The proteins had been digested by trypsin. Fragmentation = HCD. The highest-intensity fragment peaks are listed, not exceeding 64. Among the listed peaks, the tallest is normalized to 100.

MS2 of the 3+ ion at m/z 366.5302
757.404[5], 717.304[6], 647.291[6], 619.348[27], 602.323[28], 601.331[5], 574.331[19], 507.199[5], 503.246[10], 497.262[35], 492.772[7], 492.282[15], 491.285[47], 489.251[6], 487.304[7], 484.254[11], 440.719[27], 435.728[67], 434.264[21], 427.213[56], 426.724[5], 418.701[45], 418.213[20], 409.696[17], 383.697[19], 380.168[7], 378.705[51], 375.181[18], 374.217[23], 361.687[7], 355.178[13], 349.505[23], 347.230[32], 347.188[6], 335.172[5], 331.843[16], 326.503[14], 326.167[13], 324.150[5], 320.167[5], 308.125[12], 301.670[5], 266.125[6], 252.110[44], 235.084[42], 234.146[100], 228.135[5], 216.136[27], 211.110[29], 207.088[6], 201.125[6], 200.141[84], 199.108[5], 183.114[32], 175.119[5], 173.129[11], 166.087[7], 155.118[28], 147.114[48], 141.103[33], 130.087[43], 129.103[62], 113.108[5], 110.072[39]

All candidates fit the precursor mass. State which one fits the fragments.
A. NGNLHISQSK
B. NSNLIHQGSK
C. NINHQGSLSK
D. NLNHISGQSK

Choose C, NINHQGSLSK. Matched ions (b and y): 2 for A, 2 for B, 9 for C and 6 for D.

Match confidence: firm, 99%
Assignments: 147.114 = y1 +K | 234.146 = y2 +S | 347.230 = y3 +L | 434.264 = y4 +S | 491.285 = y5 +G | 619.348 = y6 +Q | 378.705 = y7^2 +H | 435.728 = y8^2 +N | 228.135 = b2 +NI | 129.103 = y1-18 | 130.087 = y1-17 | 216.136 = y2-18 | 601.331 = y6-18 | 602.323 = y6-17 | 426.724 = y8-18^2 | 427.213 = y8-17^2 | 211.110 = b2-17 | 647.291 = b6-17 | 324.150 = b6-17^2 | 200.141 = a2 | 173.129 = int(SL-28) | 183.114 = int(SL-18) | 201.125 = int(SL) | 252.110 = int(NH) | 266.125 = int(HQ) | 380.168 = int(NHQ) | 110.072 = imm(H)